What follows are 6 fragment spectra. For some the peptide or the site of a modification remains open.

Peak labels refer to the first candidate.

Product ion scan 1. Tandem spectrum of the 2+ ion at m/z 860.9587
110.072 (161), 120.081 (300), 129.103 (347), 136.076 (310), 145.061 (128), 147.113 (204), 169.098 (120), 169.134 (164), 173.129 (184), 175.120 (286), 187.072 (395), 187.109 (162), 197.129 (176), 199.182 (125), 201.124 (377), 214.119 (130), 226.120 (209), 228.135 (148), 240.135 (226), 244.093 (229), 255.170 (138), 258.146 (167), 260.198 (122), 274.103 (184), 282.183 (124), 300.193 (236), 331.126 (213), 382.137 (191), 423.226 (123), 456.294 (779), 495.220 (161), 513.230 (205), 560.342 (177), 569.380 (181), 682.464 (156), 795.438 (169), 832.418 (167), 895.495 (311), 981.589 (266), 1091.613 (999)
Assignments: y1 (147.113); y2 (260.198); y5 (560.342); y8 (895.495); y10 (1091.613); b2 (187.109); y1-H2O (129.103); b2-H2O (169.098); b3-H2O (226.120); internal GSL-H2O (240.135); internal GEG (244.093); internal GSL (258.146); internal SGE (274.103); internal SGEG (331.126); imm. F (120.081)
Leading candidate: VSGEGSLPVSTFSNVLK
Reliability: 0.90
Calculated mass: 1719.9043 Da; Order taken from the database: V1-S2, G3-L7, P8-V9, S10-F12, S13-V15

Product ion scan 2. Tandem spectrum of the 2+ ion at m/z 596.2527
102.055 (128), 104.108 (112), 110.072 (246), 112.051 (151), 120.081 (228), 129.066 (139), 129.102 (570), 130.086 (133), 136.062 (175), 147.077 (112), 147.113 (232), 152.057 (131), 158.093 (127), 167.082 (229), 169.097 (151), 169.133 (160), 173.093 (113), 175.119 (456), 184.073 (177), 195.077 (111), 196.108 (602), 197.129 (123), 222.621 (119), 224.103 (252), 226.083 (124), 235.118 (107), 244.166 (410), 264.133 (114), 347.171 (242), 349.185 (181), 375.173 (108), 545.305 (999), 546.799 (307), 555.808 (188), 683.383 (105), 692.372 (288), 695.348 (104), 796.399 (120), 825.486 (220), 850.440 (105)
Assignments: y1 (175.119); y3 (349.185); y5 (545.305); y6 (692.372); y8 (850.440); y1-NH3 (158.093); imm. F (120.081)
Leading candidate: SS[+79.9663]SGTFPVSSR
Reliability: 0.35
Competing matches: S[+79.9663]SSGTFPVSSR - 0.30; SSS[+79.9663]GTFPVSSR - 0.25
The fragments leave the site open.

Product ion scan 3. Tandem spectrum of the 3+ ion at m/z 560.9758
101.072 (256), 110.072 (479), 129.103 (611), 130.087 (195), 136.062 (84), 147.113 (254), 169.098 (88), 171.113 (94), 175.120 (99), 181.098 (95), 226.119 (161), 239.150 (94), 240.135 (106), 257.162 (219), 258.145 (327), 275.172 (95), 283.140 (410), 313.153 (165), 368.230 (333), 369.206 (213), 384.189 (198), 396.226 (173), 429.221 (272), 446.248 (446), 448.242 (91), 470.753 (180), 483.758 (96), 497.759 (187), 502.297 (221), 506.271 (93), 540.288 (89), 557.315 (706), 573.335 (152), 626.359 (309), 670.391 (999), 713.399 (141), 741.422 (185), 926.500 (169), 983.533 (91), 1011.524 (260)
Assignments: y1 (147.113); y2 (275.172); y5 (502.297); y6 (573.335); y7 (670.391); y8 (741.422); y10 (926.500); b5 (429.221); b6 (557.315); b10++ (470.753); b11 (1011.524); b11++ (506.271); y1-H2O (129.103); y1-NH3 (130.087); y2-H2O (257.162); y2-NH3 (258.145); b6-NH3 (540.288); b8-H2O++ (369.206); b11-NH3++ (497.759); a11 (983.533); internal AP (169.098); internal GI (171.113); internal PAG (226.119); internal AAP (240.135); internal PAGG (283.140); internal PTN (313.153); internal PTNA (384.189); internal PAGGI (396.226); imm. Q (101.072)
Leading candidate: RSAGGKPTNAAPAGGIQK
Reliability: 0.99
Calculated mass: 1679.9067 Da; Order taken from the database: R1-G5, P7-T8, N9-A10, G14-I16

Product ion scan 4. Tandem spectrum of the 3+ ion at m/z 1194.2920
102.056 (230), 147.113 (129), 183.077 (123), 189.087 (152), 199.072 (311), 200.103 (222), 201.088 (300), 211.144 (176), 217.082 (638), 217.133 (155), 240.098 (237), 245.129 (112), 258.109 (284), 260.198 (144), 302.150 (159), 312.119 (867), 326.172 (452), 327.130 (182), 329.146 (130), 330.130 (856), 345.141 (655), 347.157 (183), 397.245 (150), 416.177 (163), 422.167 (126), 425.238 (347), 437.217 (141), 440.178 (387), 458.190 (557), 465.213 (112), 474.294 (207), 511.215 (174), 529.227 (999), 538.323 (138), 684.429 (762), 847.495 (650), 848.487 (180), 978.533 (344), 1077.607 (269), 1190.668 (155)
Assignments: y1 (147.113); y2 (260.198); y4 (474.294); y6 (684.429); y7 (847.495); y8 (978.533); y9 (1077.607); b2 (201.088); b3 (330.130); b4 (458.190); b5 (529.227); b2-H2O (183.077); b3-H2O (312.119); b4-H2O (440.178); b5-H2O (511.215); internal SE-CO (189.087); internal SE-H2O (199.072); internal QA (200.103); internal PL (211.144); internal SE (217.082); internal PF-CO (217.133); internal EQ-H2O (240.098); internal PF (245.129); internal EQ (258.109); internal PFG (302.150); internal PLD (326.172); internal SEQ-H2O (327.130); internal EQA (329.146); internal SEQ (345.141); internal SEQA (416.177); internal PLDV (425.238); internal PFGY (465.213); internal PLDVL (538.323); imm. E (102.056)
Leading candidate: [+42.0106]-ASEQAPLPFGYTFAAGAIAGVSEILVMYPLDVLK
Reliability: 0.90
Calculated mass: 3579.8575 Da; Order taken from the database: A1-S2, P6-L25, P29-L30, D31-V32

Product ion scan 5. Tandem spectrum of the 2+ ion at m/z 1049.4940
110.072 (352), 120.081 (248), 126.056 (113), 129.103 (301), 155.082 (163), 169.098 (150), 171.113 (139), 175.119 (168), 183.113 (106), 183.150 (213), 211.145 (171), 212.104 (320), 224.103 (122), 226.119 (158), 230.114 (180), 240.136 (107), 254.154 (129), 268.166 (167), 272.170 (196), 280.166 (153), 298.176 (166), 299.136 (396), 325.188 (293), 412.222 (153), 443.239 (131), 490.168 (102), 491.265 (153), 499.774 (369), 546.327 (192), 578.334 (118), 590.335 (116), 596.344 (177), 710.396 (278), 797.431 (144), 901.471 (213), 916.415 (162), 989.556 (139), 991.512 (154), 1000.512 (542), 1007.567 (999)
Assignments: y5 (546.327); b8 (916.415); y1-H2O (129.103); precursor-H3PO4++ (1000.512); imm. F (120.081)
Leading candidate: RPAEEAFDAVEGLS[+79.9663]PSSKK
Reliability: 0.60

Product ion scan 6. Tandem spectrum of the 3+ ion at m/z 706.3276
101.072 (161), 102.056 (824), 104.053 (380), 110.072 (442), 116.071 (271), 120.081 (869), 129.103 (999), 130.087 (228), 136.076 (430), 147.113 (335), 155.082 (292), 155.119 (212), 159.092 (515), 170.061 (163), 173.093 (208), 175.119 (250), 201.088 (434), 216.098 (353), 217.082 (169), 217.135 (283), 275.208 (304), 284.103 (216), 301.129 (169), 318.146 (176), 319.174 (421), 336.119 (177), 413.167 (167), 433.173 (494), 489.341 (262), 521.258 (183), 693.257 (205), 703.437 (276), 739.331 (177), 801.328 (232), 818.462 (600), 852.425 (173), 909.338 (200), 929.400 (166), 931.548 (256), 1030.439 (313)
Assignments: y1 (175.119); y6 (801.328); y7 (929.400); y8 (1030.439); b2 (201.088); a1 (102.056); a2 (173.093); internal AGS (216.098); imm. Q (101.072); imm. M (104.053); imm. H (110.072)
Leading candidate: EAMLSQIAGSVTQC[+57.0215]EEHAR
Reliability: 0.90
Calculated mass: 2115.9677 Da; Order taken from the database: E1-A2, M3-V11, C14-A18

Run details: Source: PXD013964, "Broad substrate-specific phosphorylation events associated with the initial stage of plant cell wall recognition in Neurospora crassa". The specimen is from Neurospora crassa. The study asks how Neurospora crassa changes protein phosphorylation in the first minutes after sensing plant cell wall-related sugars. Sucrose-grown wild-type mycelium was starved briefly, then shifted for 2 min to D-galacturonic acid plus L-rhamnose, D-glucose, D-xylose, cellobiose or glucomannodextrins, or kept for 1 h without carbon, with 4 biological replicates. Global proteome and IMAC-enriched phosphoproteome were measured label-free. Enzyme: trypsin. Mass spectrometer used: Q Exactive.